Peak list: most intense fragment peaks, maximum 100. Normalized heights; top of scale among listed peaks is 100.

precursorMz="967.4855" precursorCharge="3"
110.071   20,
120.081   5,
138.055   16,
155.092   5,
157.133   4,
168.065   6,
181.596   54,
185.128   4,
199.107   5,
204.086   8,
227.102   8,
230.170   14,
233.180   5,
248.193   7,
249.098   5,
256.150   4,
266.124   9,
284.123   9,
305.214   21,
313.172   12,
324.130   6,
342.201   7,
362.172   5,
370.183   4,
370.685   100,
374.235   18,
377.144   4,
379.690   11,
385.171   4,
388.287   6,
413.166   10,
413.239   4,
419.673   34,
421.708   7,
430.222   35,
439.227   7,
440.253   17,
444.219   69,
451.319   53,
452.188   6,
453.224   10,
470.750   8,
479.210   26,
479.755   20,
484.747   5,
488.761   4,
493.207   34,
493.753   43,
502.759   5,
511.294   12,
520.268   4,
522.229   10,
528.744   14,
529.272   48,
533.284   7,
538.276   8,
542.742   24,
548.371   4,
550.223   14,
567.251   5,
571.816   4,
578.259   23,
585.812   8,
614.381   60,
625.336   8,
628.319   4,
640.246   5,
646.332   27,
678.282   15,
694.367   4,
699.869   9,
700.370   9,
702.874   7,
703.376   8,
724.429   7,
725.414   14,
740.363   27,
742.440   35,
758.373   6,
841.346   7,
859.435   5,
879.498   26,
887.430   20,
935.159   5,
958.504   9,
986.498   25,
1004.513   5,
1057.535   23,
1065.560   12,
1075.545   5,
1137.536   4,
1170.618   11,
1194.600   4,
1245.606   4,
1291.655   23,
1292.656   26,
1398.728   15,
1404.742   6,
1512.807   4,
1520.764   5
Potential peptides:
#1 [+304.2071]-S[+79.9663]HNDFVAILDLPEGEHQYK[+304.2071] [0.99]
Precursor mass error: -1.9 ppm; Matched intensity: 72%; Bond coverage: 12 of 18; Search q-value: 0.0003
Fragment ions: 451.319 [y1], 614.381 [y2], 742.440 [y3], 879.498 [y4], 440.253 [y4(2+)], 1065.560 [y6], 533.284 [y6(2+)], 1194.600 [y7], 1291.655 [y8], 646.332 [y8(2+)], 1404.742 [y9], 702.874 [y9(2+)], 419.673 [b4(2+)], 493.207 [b5(2+)], 542.742 [b6(2+)], 578.259 [b7(2+)], 724.429 [y3-H2O], 725.414 [y3-NH3], 694.367 [y9-NH3(2+)], 511.294 [b2-H3PO4], 256.150 [b2-H3PO4(2+)], 625.336 [b3-H3PO4], 313.172 [b3-H3PO4(2+)], 740.363 [b4-H3PO4], 370.685 [b4-H3PO4(2+)], 887.430 [b5-H3PO4], 986.498 [b6-H3PO4], 493.753 [b6-H3PO4(2+)], 1057.535 [b7-H3PO4], 529.272 [b7-H3PO4(2+)], 1170.618 [b8-H3PO4], 585.812 [b8-H3PO4(2+)], 1398.728 [b10-H3PO4], 699.869 [b10-H3PO4(2+)], 444.219 [a1], 157.133 [internal AI-CO], 185.128 [internal AI], 199.107 [internal PE-CO], 227.102 [internal PE], 266.124 [internal HQ], 284.123 [internal PEG], 324.130 [internal GEH], 342.201 [internal ILD], 362.172 [internal DFV], 377.144 [internal NDF], 413.166 [internal PEGE], 413.239 [internal AILD], 452.188 [internal GEHQ], 550.223 [internal PEGEH], 678.282 [internal PEGEHQ], 110.071 [immonium H], 120.081 [immonium F], 305.214 [whole tag], 700.370 [b10-H3PO4(2+) iso1], 703.376 [y9(2+) iso1], 1292.656 [y8 iso1]

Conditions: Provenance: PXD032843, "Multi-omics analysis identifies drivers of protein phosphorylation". The material is from Mus musculus. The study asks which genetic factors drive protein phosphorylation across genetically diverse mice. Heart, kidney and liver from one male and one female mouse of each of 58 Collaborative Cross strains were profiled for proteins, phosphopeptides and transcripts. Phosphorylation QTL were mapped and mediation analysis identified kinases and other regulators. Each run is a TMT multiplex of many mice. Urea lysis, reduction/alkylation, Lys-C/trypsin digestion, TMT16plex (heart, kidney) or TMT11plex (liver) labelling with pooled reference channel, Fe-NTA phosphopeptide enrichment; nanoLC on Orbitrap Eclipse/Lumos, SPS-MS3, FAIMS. enzyme=trypsin. The peptide ions were fragmented by HCD.